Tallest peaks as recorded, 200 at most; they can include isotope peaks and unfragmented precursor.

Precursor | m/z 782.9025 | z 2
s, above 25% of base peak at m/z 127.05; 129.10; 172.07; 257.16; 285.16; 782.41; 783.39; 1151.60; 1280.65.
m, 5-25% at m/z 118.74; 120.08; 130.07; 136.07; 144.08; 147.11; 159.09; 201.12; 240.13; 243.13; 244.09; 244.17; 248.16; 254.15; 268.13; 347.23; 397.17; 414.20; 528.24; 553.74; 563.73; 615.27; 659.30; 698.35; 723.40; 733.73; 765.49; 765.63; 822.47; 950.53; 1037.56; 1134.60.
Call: [Carbamidomethyl]-NLENSQVYNVVTK
Estimated confidence: 0.75
Assigned peaks:
257.16  a2
1280.65  y11
1151.60  y10
285.16  b2
129.10  y1-H2O
172.07  b1
136.07  immonium Y
822.47  y7
723.40  y6
144.08  a1
268.13  b2-NH3
1037.56  y9
147.11  y1
347.23  y3
615.27  b5
397.17  b3-NH3
414.20  b3
950.53  y8
248.16  y2
528.24  b4
244.09  int EN
201.12  int VT
243.13  int LE

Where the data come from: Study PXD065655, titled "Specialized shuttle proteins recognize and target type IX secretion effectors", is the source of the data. Source species: Flavobacterium johnsoniae. Digestion protease: trypsin. Instrument = Q Exactive Plus. Peaks come from MaxQuant's processed lists, in which most multiply charged fragments are given as 1+.